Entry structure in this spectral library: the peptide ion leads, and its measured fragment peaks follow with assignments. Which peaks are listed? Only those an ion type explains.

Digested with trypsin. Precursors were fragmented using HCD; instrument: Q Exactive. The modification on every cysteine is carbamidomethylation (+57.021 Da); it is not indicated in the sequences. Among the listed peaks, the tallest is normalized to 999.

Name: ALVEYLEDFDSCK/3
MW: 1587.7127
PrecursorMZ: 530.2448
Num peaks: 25
120.0810 999 imm(F)
129.1024 411 y1-H2O
130.0864 204 y1-NH3
133.0430 109 imm(C(cam))
136.0758 450 imm(Y)
147.1129 251 y1
157.1336 394 a2
185.1286 222 b2
201.1234 32 internal VE-CO
215.1389 46 internal LE-CO
229.1184 139 internal VE
235.1079 143 internal DF-CO
243.1338 25 internal LE
249.1603 35 internal YL-CO
263.1028 41 internal DF
277.1550 36 internal YL
284.1968 34 b3
293.1124 22 internal EY
307.1431 108 y2
392.1829 44 internal VEY
394.1759 117 y3
413.2398 22 b4
509.2031 112 y4
771.3000 28 y6
900.3369 29 y7
Conf.: very strong

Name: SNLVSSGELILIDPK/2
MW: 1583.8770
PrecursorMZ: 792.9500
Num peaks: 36
129.1025 82 y1-H2O
130.0865 26 y1-NH3
147.1129 59 y1
174.0874 39 a2
184.0719 18 b2-H2O
185.0558 72 b2-NH3
185.1650 55 internal LV-CO
187.0714 18 internal GE
199.1806 25 internal LI-CO
200.1395 18 internal NL-CO
201.1236 35 internal ID-CO
202.0824 999 b2
213.1598 19 internal LV
226.1551 63 y2-H2O
227.1755 47 internal LI
228.1344 22 internal NL
229.1186 24 internal ID
243.1340 20 internal EL
244.1657 449 y2
274.1038 21 internal SGE
287.1715 66 a3
297.1559 27 b3-H2O
298.1399 25 b3-NH3
300.1555 42 internal GEL
315.1664 427 b3
359.1927 77 y3
361.1351 25 internal SSGE
387.1879 41 internal SGEL
413.2387 21 internal GELI
414.2356 30 b4
472.2768 43 y4
585.3613 61 y5
698.4474 20 y6
997.5956 23 y9
1084.6270 20 y10
1171.6587 72 y11
Conf.: very strong